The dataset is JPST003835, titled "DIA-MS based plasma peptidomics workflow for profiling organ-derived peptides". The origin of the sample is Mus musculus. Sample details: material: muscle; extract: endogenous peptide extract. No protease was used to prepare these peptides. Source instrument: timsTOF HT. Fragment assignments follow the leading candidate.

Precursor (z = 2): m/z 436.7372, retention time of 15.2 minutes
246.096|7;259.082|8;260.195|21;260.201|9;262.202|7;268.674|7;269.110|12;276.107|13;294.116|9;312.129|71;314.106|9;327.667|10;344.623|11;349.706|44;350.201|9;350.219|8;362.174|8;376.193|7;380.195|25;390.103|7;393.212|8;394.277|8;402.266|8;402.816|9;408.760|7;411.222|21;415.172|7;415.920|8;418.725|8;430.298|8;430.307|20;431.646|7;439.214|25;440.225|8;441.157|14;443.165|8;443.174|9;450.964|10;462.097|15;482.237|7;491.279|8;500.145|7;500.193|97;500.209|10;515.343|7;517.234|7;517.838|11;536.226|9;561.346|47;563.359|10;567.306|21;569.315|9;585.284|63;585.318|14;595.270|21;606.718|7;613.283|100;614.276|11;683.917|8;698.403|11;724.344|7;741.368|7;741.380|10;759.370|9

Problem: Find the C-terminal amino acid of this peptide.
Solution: Residue: leucine or isoleucine (L/I).

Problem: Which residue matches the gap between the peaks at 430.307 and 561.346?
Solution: Gap 131.039: methionine (M), residue mass 131.040.

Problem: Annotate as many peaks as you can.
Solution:
- 260.195: y2
- 430.307: y4
- 561.346: y5
- 698.403: y6
- 349.706: y6++
- 312.129: b3
- 443.174: b4
- 500.193: b5
- 613.283: b6
- 741.368: b7
- 294.116: b3-H2O
- 595.270: b6-H2O
- 724.344: b7-NH3
- 585.284: a6
- 269.110: HM internal
- 439.214: HMGI internal

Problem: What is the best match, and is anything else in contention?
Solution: SSHMGIKI (0.99)

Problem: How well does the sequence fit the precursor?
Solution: That is an error of +1.5 ppm, since the calculated m/z is 436.7366.

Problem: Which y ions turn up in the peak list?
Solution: y2, y4, y5 and y6.